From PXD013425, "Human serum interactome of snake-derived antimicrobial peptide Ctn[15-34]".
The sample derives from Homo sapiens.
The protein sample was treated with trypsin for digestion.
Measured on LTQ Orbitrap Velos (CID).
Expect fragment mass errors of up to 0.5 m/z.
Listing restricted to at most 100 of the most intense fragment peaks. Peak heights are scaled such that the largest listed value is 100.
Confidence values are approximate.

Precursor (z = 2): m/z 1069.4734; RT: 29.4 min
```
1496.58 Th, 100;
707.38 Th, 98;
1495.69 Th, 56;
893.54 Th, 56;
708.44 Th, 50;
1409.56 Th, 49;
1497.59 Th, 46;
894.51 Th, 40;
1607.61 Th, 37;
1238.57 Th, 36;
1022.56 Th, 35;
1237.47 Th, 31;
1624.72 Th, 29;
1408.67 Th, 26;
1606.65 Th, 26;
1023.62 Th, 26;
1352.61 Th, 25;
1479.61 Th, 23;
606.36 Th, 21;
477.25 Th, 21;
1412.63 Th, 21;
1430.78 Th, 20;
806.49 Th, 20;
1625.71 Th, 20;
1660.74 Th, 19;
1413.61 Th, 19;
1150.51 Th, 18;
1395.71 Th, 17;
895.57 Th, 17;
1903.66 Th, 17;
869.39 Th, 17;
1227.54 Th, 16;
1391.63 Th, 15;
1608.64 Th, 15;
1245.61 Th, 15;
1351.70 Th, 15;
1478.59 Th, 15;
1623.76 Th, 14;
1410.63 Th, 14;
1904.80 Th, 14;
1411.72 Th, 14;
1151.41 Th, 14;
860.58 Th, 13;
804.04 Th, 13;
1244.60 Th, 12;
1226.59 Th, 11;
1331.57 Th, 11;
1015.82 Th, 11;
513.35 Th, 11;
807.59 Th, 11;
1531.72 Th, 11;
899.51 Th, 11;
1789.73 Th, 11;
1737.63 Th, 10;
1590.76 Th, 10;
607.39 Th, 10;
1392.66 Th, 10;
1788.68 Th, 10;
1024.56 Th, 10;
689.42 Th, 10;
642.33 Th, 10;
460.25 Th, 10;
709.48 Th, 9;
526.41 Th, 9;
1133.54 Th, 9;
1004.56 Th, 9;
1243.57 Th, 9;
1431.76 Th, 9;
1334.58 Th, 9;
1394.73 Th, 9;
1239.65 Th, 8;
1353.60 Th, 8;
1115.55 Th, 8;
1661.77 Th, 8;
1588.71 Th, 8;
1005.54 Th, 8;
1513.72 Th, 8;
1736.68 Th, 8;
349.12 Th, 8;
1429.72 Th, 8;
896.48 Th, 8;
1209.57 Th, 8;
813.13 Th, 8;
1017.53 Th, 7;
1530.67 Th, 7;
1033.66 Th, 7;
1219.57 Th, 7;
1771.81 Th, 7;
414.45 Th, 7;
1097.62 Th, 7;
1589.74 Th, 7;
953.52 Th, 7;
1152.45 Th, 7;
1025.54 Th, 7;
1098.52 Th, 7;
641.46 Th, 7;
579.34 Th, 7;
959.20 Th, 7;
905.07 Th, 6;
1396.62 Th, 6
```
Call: VDNALQ[+0.9840]SGNSQESVTEQDSK as its M+1 isotope (confidence 75%); alternatively VDN[+0.9840]ALQSGNSQESVTEQ[+0.9840]DSK (confidence 10%); alternatively something else (confidence 15%)
Measured neutral mass: 2136.932 Da (M+1 peak)
Peak identities under the best match: 349.12 y3; 460.25 y4-NH3; 477.25 y4; 513.35 b5; 606.36 y5; 607.39 y5 isotope; 642.33 b6; 689.42 y6-H2O; 707.38 y6; 708.44 y6 isotope; 806.49 y7; 807.59 y7 isotope; 813.13 y15 2+; 869.39 y16 2+; 893.54 y8; 894.51 y8 isotope; 905.07 y17 2+; 1004.56 y9-H2O; 1022.56 y9; 1023.62 y9 isotope; 1097.62 b11-H2O; 1115.55 b11; 1133.54 y10-NH3; 1150.51 y10; 1151.41 y10 isotope; 1219.57 y11-H2O; 1226.59 b12-H2O; 1227.54 b12-NH3; 1237.47 y11; 1244.60 b12; 1331.57 b13; 1334.58 y12-NH3; 1351.70 y12; 1391.63 y13-NH3; 1392.66 y13-NH3 isotope; 1408.67 y13; 1412.63 b14-H2O; 1413.61 b14-H2O isotope; 1430.78 b14; 1431.76 b14 isotope; 1495.69 y14; 1513.72 b15-H2O; 1531.72 b15; 1624.72 y15; 1625.71 y15 isotope; 1660.74 b16; 1661.77 b16 isotope; 1771.81 b17-NH3